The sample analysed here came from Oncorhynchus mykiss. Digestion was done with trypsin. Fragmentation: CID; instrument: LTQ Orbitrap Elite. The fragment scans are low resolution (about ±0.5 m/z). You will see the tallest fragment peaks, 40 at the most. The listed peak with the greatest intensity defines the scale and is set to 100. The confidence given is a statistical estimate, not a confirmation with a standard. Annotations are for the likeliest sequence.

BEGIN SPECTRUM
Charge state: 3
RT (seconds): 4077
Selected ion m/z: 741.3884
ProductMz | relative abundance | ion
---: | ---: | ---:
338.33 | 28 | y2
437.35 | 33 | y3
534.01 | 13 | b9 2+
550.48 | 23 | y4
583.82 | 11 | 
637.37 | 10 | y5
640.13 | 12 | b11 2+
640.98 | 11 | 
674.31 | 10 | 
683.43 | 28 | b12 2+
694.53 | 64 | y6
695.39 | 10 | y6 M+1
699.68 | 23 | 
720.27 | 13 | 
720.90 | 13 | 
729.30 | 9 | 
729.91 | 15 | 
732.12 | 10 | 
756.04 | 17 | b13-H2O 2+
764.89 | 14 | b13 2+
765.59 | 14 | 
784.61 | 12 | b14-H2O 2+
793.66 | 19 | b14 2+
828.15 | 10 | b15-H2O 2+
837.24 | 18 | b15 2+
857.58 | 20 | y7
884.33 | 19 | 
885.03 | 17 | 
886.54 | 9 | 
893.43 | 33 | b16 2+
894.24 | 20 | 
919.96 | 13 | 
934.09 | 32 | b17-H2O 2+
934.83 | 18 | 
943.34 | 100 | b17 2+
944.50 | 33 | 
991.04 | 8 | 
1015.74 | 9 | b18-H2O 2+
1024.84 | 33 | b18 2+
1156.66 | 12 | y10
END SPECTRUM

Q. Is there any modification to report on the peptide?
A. Nope.

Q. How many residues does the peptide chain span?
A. Number of residues: 19.

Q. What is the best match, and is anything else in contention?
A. SHPMLWNTVVLSYGSLVYR
Posterior probability: 0.99

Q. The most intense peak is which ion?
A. Ion: b17 2+. m/z: 943.34. Corresponds to the first 17 residues (SHPMLWNTVVLSYGSLV), charge 2+.

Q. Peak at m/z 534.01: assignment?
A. Ion b9 2+ is the peak at m/z 534.01: the first 9 residues (SHPMLWNTV), charge 2+.

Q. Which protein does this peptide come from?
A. Vitellogenin 3, phosvitinless (vtg3, A0A8C7M1J7), residues 427 to 445; number of other genes with the same peptide: 2.